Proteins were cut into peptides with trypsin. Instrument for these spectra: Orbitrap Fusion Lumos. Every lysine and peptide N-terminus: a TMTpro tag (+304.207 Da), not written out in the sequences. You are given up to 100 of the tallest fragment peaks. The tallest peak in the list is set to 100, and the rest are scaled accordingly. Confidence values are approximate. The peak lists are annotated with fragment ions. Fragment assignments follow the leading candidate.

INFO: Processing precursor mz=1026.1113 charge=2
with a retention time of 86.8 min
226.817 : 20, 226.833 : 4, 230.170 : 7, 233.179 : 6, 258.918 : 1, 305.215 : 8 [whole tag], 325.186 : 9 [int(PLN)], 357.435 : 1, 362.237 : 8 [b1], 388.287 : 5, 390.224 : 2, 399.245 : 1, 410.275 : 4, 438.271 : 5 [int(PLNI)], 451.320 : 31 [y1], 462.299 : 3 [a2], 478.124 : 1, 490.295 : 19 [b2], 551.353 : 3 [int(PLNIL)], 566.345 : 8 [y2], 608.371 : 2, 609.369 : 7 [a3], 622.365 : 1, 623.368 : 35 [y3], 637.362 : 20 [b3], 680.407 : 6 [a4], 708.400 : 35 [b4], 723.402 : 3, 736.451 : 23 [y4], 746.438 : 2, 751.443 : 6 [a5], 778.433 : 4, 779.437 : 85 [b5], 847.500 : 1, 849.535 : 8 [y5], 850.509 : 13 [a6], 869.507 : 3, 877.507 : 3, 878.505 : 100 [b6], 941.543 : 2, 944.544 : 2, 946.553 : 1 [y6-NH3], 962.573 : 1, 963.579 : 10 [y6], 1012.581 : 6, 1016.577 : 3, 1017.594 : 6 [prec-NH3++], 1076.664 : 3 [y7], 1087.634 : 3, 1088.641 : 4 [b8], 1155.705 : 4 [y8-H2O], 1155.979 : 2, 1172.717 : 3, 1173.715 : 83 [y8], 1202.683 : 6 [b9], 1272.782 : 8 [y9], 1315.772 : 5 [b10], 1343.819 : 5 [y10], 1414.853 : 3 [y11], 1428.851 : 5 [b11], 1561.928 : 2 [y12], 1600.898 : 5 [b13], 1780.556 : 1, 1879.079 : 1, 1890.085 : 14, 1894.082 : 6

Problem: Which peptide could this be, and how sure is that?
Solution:
#1 GQFAAVPLNILGDK [0.99]

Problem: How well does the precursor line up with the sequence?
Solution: A theoretical m/z of 1026.1109 puts the error at +0.4 ppm.

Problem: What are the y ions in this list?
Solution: y1, y2, y3, y4, y5, y6, y7, y8, y9, y10, y11 and y12.

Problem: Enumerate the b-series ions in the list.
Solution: b1, b2, b3, b4, b5, b6, b8, b9, b10, b11 and b13.

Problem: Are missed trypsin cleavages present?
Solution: No, none.